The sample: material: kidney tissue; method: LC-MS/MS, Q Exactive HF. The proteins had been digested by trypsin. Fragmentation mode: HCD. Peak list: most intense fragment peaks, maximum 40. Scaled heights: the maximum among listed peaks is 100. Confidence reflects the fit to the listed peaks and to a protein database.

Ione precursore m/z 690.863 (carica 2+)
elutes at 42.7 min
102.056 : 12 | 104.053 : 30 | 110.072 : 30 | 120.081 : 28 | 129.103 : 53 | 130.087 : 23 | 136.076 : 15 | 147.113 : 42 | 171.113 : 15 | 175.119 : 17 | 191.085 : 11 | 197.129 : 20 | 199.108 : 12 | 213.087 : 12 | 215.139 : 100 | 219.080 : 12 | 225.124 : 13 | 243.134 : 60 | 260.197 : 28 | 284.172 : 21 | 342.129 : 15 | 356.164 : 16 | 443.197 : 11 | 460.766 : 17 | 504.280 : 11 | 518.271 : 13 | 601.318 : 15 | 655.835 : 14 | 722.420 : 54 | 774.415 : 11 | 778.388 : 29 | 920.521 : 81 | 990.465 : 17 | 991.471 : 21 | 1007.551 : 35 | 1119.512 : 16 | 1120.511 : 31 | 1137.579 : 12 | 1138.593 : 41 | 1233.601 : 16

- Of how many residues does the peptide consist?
  Length: 12 residues.

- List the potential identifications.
  EIMSPTPVELHK
Certainty: high

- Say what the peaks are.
  147.113 -> y1 | 284.172 -> y2 | 722.420 -> y6 | 920.521 -> y8 | 460.766 -> y8^2 | 1007.551 -> y9 | 504.280 -> y9^2 | 1138.593 -> y10 | 243.134 -> b2 | 129.103 -> y1-H2O | 130.087 -> y1-NH3 | 225.124 -> b2-H2O | 356.164 -> b3-H2O | 443.197 -> b4-H2O | 102.056 -> a1 | 215.139 -> a2 | 171.113 -> internal-PT-CO | 191.085 -> internal-MS-CO | 197.129 -> internal-PV | 199.108 -> internal-PT | 219.080 -> internal-MS | 104.053 -> imm M | 110.072 -> imm H

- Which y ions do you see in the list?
  y1, y2, y6, y8, y9 and y10.